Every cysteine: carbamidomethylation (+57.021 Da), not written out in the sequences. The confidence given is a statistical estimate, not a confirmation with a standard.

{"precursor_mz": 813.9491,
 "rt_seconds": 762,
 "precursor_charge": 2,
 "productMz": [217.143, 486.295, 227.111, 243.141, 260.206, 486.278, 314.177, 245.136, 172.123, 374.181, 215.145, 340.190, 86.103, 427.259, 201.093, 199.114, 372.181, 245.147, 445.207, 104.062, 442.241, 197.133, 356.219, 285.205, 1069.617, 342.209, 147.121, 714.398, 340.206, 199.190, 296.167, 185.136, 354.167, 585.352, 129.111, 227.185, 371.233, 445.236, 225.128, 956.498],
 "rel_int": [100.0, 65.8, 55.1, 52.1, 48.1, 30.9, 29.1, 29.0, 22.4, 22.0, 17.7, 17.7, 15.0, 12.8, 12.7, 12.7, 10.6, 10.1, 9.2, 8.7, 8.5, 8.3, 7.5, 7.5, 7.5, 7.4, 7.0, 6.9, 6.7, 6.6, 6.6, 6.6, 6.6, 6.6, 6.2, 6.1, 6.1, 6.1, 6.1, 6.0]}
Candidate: MLEALLELEVPEIK - 99%
Calculated mass: 1625.8950 Da
Precursor mass error: -7.0 ppm
Intensity explained: 27%
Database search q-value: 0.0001
Protein's organism: Helicobacter pylori
Precursor neutral mass: 1625.884 Da
Residues the ladder does not order: M1-L2, L6-L8, P11-K14
Fragment matches: b2 at 245.14, int(PEI) at 340.19, int(LLE) at 356.22, y3-H2O at 371.23, b3 at 374.18, int(LEAL) at 427.26, b4 at 445.21, y4 at 486.30, y5 at 585.35, y6 at 714.40, y9 at 1069.62

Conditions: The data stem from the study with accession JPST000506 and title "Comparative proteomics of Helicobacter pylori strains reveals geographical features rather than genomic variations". The sample: organism: Helicobacter pylori. The protease here was trypsin.